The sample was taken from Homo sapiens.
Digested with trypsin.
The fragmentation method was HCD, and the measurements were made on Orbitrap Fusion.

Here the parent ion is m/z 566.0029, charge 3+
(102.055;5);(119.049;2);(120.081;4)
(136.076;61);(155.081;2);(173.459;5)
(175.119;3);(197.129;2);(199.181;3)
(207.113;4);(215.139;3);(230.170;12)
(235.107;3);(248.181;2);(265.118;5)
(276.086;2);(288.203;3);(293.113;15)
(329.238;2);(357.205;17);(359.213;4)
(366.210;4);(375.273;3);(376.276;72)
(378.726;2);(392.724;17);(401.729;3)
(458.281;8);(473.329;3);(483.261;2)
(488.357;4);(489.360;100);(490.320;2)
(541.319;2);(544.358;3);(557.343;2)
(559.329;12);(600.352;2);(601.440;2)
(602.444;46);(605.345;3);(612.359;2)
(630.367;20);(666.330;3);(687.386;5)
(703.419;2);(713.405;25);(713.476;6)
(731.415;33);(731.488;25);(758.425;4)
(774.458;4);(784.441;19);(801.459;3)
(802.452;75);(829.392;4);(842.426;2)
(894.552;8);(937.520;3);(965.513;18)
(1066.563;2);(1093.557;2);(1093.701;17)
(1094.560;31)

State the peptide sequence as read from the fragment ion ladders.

Precursor m/z 566.0029, charge 3+, neutral mass 1694.987 Da.

In the y series, reading runs from the C-terminus and begins at water plus a proton (19.018):
y1 376.276: +357.258 = K(+229.16)
y2 489.360: +113.084 = L/I
y3 602.444: +113.084 = L/I
y4 731.488: +129.044 = E
y5 894.552: +163.064 = Y
From the last y ion up to MH+: 801.44 = an unresolved gap

Beginning at a proton (1.007), read the b ions from the N-terminus:
b1 359.213: +358.206 = E with the terminal +229.16
b2 458.281: +99.068 = V
b3 559.329: +101.048 = T
b4 630.367: +71.038 = A
b5 731.415: +101.048 = T
b6 802.452: +71.037 = A
b7 965.513: +163.061 = Y
b8 1094.560: +129.047 = E
Gap from the last b ion to MH+ - H2O: 583.42 = an unresolved gap

The matched peptide is (tmt)-EVTATAYEIIK(tmt), calculated mass 1694.986 Da. The masses do not tell L from I, so that choice is not read from the ladders.

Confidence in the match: 99%
Fragment matches: 376.276 y1; 489.360 y2; 602.444 y3; 731.488 y4; 894.552 y5; 359.213 b1; 458.281 b2; 559.329 b3; 630.367 b4; 731.415 b5; 802.452 b6; 965.513 b7; 1094.560 b8; 713.476 y4-H2O; 541.319 b3-H2O; 612.359 b4-H2O; 713.405 b5-H2O; 784.441 b6-H2O; 703.419 a5; 774.458 a6; 937.520 a7; 1066.563 a8; 207.113 internal AY-CO; 235.107 internal AY; 265.118 internal YE-CO; 293.113 internal YE; 102.055 imm(E); 136.076 imm(Y); 230.170 cleaved tag